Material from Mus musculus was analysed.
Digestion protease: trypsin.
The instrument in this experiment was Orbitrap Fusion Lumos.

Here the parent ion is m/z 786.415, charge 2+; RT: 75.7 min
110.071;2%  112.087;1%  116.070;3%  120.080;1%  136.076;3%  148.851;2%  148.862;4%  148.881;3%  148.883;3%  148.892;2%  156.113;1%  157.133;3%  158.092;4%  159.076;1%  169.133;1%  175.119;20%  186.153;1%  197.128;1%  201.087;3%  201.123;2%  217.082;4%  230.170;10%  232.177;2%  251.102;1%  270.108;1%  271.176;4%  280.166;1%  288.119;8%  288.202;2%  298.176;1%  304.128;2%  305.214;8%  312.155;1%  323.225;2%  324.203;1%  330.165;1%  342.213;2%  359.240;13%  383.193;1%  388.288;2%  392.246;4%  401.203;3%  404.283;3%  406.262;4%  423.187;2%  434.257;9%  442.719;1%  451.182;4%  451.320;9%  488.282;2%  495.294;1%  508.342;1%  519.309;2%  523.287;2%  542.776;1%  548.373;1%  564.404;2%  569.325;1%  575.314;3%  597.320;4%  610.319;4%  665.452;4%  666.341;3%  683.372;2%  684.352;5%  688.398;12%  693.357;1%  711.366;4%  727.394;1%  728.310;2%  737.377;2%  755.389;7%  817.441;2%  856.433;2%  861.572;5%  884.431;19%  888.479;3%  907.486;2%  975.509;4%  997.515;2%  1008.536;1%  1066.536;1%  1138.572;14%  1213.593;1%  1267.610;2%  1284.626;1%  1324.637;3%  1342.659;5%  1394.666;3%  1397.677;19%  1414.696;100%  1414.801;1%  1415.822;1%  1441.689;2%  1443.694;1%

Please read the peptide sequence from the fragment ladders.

At charge 2+, a precursor m/z of 786.415 gives a neutral mass of 1570.815 Da.

y series, read from the C-terminus, beginning at water plus a proton (19.018):
y1 175.119: +156.101 = R
y2 288.202: +113.083 = L/I
y3 359.240: +71.038 = A
y4 488.282: +129.042 = E
y5 575.314: +87.032 = S
y6 688.398: +113.084 = L/I
y7 817.441: +129.043 = E
y8 888.479: +71.038 = A
y9 975.509: +87.030 = S
y10 1138.572: +163.063 = Y
The last y ion falls 433.25 short of MH+, which corresponds to E with the terminal +304.21

b ladder, read from the N-terminal end, beginning with a proton (1.007):
b1 434.257: +433.250 = E with the terminal +304.21
b2 597.320: +163.063 = Y
b3 684.352: +87.032 = S
b4 755.389: +71.037 = A
b5 884.431: +129.042 = E
b6 997.515: +113.084 = L/I
b8 1213.593: +216.078 = a gap consistent with D + T, or E + S
b9 1284.626: +71.033 = A
From the last b ion to the whole peptide (MH+, less water): 269.19 = a gap consistent with L/I + R

Record: peptide [TMTpro]-EYSAEISEAIR, matched; mass 1570.816 Da, calculated. Telling L from I takes more than these masses.

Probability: 99%
Assigned peaks: 175.119 y1, 288.202 y2, 359.240 y3, 488.282 y4, 575.314 y5, 688.398 y6, 817.441 y7, 888.479 y8, 975.509 y9, 1138.572 y10, 434.257 b1, 597.320 b2, 684.352 b3, 755.389 b4, 884.431 b5, 997.515 b6, 1213.593 b8, 1284.626 b9, 158.092 y1-17, 271.176 y2-17, 342.213 y3-17, 666.341 b3-18, 737.377 b4-18, 1066.536 b7-18, 406.262 a1, 569.325 a2, 727.394 a4, 856.433 a5, 270.108 SAE-18 internal, 288.119 SAE internal, 312.155 EIS-18 internal, 330.165 EIS internal, 401.203 SAEI internal, 451.182 YSAE internal, 112.087 immonium R-17, 136.076 immonium Y, 305.214 intact tag